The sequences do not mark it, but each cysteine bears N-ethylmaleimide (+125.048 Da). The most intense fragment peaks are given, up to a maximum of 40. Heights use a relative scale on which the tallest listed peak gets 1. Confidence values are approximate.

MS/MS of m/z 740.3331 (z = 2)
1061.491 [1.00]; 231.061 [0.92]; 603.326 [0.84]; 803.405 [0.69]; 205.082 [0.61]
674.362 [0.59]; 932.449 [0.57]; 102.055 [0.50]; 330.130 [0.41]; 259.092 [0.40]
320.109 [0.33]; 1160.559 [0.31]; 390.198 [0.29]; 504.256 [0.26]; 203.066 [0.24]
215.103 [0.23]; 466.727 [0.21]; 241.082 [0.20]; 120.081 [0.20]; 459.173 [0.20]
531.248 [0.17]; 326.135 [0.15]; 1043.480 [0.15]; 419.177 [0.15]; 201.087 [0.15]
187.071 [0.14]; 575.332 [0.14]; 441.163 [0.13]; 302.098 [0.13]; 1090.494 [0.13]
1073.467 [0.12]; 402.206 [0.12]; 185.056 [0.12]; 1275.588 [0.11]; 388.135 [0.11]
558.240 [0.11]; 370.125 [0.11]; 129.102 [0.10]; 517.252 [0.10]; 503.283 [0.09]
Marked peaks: y2 (205.08); y3 (320.11); y4 (419.18); b4 (504.26); b5 (603.33); b6 (674.36); b7 (803.41); b7++ (402.21); b8 (932.45); b8++ (466.73); b9 (1061.49); b9++ (531.25); b10 (1160.56); b11 (1275.59); y2-H2O (187.07); y3-H2O (302.10); b9-H2O (1043.48); a5 (575.33); internal-AE (201.09); internal-DD-CO (203.07); internal-VD (215.10); internal-DD (231.06); internal-EE-H2O (241.08); internal-EE (259.09); internal-AEE (330.13); internal-EEE-H2O (370.13); internal-EEE (388.14); internal-AEEE (459.17); immonium E (102.06); immonium F (120.08)
Proposed peptide: K(+114.04)GGFVAEEEVDDA
Estimated probability: 99%
Formula: C62H94N16O26
Calculated mass: 1478.6525 Da
Error: -0.6 ppm
Share of listed intensity explained: 88%
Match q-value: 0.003
Protein: PHB domain-containing protein (CELE_T01C8.2, Q22065)
Position in protein: 68-80
Species: Caenorhabditis elegans

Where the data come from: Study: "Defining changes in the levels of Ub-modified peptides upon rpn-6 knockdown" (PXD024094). Sample from Caenorhabditis elegans. Worms lysed in urea, trypsin digested, diGly (K-ε-GG) antibody enrichment of Ub-peptides, C18 StageTip cleanup, label-free LC-MS/MS on Q Exactive Plus. The sample: material: whole worms; genotype: wild type; time: day 5 of adulthood; extract: diGly (K-ε-GG) peptide enrichment; treatment: rpn-6 RNAi. The enzyme used for digestion was trypsin. Fragmentation = HCD.